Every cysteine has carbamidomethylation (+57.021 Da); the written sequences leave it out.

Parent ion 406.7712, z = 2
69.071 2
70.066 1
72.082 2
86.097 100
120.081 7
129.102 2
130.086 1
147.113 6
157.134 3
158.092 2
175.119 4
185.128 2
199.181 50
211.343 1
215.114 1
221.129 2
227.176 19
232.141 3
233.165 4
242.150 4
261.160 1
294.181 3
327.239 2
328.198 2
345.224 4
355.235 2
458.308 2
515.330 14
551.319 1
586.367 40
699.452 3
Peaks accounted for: 175.119 y1; 232.141 y2; 345.224 y3; 458.308 y4; 515.330 y5; 586.367 y6; 699.452 y7; 227.176 b2; 355.235 b4; 158.092 y1-NH3; 215.114 y2-NH3; 328.198 y3-NH3; 199.181 a2; 327.239 a4; 157.134 int LA-CO; 185.128 int LA; 242.150 int LAG; 86.097 L/I immonium
Rank 1: ILAGLLGR
Match probability: 0.99
Molecular formula: C37H69N11O9 | Calculated mass: 811.5280 Da | Backbone bonds with an ion: 7 of 7 | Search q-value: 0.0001 | Species: Synechocystis sp. | Neutral mass: 811.528 Da

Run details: organism=Synechocystis sp. PCC 6803 substr. GT-I. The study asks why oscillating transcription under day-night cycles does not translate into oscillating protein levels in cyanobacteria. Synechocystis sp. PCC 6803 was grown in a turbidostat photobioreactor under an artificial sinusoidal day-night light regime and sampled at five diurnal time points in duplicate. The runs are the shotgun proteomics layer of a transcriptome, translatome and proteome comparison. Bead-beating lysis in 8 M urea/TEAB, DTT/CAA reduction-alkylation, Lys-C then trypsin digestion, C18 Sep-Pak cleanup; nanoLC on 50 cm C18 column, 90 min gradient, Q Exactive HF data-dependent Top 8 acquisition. Conditions of this sample: strain: PCC 6803 substrain GT-I; material: cells; medium: BG-11; setting: turbidostat photobioreactor, artificial day-night light regime, 7% CO2. Protease for the digest: trypsin. Spectra from Q Exactive HF, fragmentation method HCD.